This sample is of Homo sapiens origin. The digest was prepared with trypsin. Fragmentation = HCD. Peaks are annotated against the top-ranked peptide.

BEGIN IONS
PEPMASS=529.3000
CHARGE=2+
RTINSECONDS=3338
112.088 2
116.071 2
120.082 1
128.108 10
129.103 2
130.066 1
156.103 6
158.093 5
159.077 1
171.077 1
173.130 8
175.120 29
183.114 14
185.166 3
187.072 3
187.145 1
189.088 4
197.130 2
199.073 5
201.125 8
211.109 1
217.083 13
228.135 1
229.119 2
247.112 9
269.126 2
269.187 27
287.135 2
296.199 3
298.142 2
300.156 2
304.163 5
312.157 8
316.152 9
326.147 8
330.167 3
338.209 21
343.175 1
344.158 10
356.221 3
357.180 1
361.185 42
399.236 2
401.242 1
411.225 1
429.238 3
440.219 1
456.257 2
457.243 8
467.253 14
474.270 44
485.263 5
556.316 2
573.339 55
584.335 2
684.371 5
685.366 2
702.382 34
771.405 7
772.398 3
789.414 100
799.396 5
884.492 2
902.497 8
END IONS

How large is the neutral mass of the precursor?
1056.585 Da, where the mass equals 2 times (m/z − 1.00728).

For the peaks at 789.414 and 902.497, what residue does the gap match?
The difference is 113.083, which corresponds to leucine or isoleucine (L/I), residue mass 113.084.

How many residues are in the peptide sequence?
9 residues.

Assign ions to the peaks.
175.120 [y1 +R], 304.163 [y2 +E], 361.185 [y3 +G], 474.270 [y4 +I], 573.339 [y5 +V], 702.382 [y6 +E], 789.414 [y7 +S], 902.497 [y8 +I], 156.103 [b1 +[+42.0106]-L], 269.187 [b2 +I], 356.221 [b3 +S], 485.263 [b4 +E], 584.335 [b5 +V], 158.093 [y1-NH3], 287.135 [y2-NH3], 343.175 [y3-H2O], 344.158 [y3-NH3], 456.257 [y4-H2O], 457.243 [y4-NH3], 556.316 [y5-NH3], 684.371 [y6-H2O], 771.405 [y7-H2O], 884.492 [y8-H2O], 338.209 [b3-H2O], 467.253 [b4-H2O], 128.108 [a1], 159.077 [int(GE-CO)], 173.130 [int(IS-CO)], 183.114 [int(IS-H2O)], 187.072 [int(GE)], 189.088 [int(SE-CO)], 199.073 [int(SE-H2O)], 201.125 [int(IS)], 211.109 [int(EV-H2O)], 217.083 [int(SE)], 229.119 [int(EV)], 298.142 [int(SEV-H2O)], 300.156 [int(IGE)], 312.157 [int(ISE-H2O)], 316.152 [int(SEV)], 330.167 [int(ISE)], 429.238 [int(ISEV)], 112.088 [immonium R-NH3]

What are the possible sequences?
[+42.0106]-LISEVIGER
Conf.: secure, 99%
Alternatives: none